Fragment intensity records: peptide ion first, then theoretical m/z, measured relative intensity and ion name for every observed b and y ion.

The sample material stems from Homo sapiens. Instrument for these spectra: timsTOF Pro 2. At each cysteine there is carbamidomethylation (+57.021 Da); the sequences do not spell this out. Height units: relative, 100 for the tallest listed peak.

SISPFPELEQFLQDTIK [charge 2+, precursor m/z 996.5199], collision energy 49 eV
147.113 : 7% = y1; 201.123 : 100% = b2; 288.155 : 75% = b3; 361.245 : 91% = y3; 385.208 : 61% = b4; 476.271 : 92% = y4; 532.277 : 81% = b5; 604.330 : 73% = y5
717.414 : 31% = y6; 864.483 : 10% = y7; 992.541 : 53% = y8; 1121.584 : 74% = y9; 1234.668 : 45% = y10; 1275.626 : 30% = b11; 1363.710 : 43% = y11; 1460.763 : 45% = y12

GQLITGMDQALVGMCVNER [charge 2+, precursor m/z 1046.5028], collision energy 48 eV
701.365 : 58% = b7; 865.365 : 100% = y7; 944.451 : 24% = b9; 964.434 : 56% = y8; 1077.518 : 66% = y9; 1148.555 : 58% = y10; 1227.640 : 51% = b12

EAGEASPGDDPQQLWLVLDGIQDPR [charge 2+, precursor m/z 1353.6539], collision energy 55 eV
515.257 : 55% = y4; 545.220 : 88% = b6; 685.363 : 100% = y6; 800.390 : 43% = y7; 913.474 : 51% = y8; 929.348 : 54% = b10; 1012.542 : 54% = y9; 1125.626 : 70% = y10
1311.706 : 95% = y11; 1552.848 : 6% = y13

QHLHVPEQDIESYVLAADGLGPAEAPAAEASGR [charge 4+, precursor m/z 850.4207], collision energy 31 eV
485.249 : 62% = b8(2+); 563.778 : 100% = y12(2+); 592.289 : 74% = y13(2+); 599.304 : 65% = b10(2+); 615.336 : 63% = b5; 758.379 : 54% = y8; 805.892 : 58% = y18(2+); 829.416 : 35% = y9
838.407 : 64% = b14(2+); 894.949 : 75% = b15(2+); 958.459 : 13% = y10; 1023.500 : 89% = b18(2+); 1052.011 : 12% = b19(2+); 1108.553 : 32% = b20(2+); 1126.549 : 32% = y12; 1137.063 : 48% = b21(2+)
1183.570 : 36% = y13; 1285.630 : 57% = b24(2+)

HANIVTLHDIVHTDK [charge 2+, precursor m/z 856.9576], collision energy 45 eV
323.146 : 100% = b3; 363.187 : 66% = y3; 436.230 : 94% = b4; 500.246 : 74% = y4; 535.299 : 63% = b5; 599.315 : 65% = y5; 636.346 : 50% = b6; 712.399 : 70% = y6
827.426 : 37% = y7; 886.489 : 54% = b8; 964.485 : 72% = y8; 1001.516 : 72% = b9; 1077.569 : 71% = y9; 1114.600 : 49% = b10; 1178.616 : 41% = y10; 1277.685 : 61% = y11
1350.728 : 91% = b12

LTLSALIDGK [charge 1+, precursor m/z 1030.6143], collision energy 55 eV
319.161 : 22% = y3; 432.245 : 100% = y4; 486.292 : 80% = b5; 545.329 : 57% = y5; 599.376 : 56% = b6; 616.366 : 26% = y6; 703.398 : 43% = y7; 712.460 : 49% = b7
816.483 : 56% = y8; 827.487 : 24% = b8

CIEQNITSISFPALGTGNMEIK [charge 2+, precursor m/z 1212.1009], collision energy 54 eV
634.323 : 45% = y5; 758.350 : 100% = b6; 859.398 : 66% = b7; 1130.587 : 52% = y11; 1277.656 : 45% = y12